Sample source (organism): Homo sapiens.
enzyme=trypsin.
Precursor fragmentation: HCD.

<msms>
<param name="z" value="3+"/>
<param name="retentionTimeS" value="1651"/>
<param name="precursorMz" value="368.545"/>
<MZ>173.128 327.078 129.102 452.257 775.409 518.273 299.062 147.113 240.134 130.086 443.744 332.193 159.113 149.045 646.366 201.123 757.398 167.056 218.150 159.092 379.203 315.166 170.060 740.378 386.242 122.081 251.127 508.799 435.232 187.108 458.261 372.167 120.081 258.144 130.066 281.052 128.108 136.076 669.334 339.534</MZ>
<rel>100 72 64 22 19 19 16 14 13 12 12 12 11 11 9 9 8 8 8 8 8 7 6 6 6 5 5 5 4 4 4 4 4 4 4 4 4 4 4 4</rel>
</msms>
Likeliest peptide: SLKEKWNAK (firm, 99%)
Calculated monoisotopic mass: 1102.6135 Da
Explained intensity: 70%
Cleavages seen: 8 of 8
Taxon: Homo sapiens
Neutral mass: 1102.613 Da
Fragment annotation: y1-H2O = 129.10, y1-NH3 = 130.09, y1 = 147.11, Imm-W = 159.09, a2 = 173.13, b2 = 201.12, y2 = 218.15, internal KE-H2O = 240.13, y4-NH3^2+ = 251.13, internal KE = 258.14, y3-NH3 = 315.17, y3 = 332.19, y8^3+ = 339.53, internal WNA = 372.17, y6-H2O^2+ = 379.20, internal KEK = 386.24, b7-NH3^2+ = 435.23, b7^2+ = 443.74, y7^2+ = 452.26, b4 = 458.26, y8^2+ = 508.80, y4 = 518.27, y5 = 646.37, y6-H2O = 757.40, y6 = 775.41